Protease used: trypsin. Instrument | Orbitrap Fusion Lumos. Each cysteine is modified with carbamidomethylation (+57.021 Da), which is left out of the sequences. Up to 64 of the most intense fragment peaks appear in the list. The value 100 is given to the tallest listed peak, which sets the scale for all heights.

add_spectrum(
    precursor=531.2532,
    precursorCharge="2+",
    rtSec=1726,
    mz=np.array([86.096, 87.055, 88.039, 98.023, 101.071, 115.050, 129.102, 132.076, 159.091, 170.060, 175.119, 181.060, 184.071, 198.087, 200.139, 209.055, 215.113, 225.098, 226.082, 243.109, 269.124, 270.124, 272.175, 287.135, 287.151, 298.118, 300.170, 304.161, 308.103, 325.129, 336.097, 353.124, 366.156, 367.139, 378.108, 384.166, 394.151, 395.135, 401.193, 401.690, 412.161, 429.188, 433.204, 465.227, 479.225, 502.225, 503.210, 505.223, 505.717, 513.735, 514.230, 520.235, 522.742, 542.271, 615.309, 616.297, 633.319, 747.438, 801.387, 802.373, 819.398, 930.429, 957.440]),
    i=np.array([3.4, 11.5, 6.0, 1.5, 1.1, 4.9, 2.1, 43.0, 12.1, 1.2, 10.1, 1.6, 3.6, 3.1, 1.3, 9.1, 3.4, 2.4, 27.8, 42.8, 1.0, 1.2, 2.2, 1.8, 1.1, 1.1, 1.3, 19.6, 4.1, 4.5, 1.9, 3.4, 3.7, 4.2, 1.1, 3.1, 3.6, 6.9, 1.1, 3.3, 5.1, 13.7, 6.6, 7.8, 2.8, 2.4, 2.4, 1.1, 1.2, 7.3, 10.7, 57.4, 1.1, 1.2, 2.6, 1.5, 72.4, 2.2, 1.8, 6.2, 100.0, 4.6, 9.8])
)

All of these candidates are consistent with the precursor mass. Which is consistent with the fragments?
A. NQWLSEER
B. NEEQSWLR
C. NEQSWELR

Answer: A, NQWLSEER.

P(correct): 0.99
Ion assignments: y6 = 819.398 | y5 = 633.319 | y4 = 520.235 | b2 = 243.109 | b2-NH3 = 226.082 | y2 = 304.161 | b3 = 429.188 | Imm-W = 159.091 | a1 = 87.055 | y1 = 175.119 | y7-H2O++ = 465.227 | y3 = 433.204 | y6-NH3 = 802.373 | b3-NH3 = 412.161 | y7-NH3 = 930.429 | Imm-L/I = 86.096 | a2 = 215.113 | y6-NH3++ = 401.690 | y5-H2O = 615.309 | b2-H2O = 225.098 | y4-H2O = 502.225 | y4-NH3 = 503.210 | internal-WL-CO = 272.175 | y2-NH3 = 287.135 | y6-H2O = 801.387 | y5-NH3 = 616.297 | internal-WL = 300.170 | b4 = 542.271 | Imm-Q = 101.071 | parent-NH3++ = 522.742 | a3 = 401.193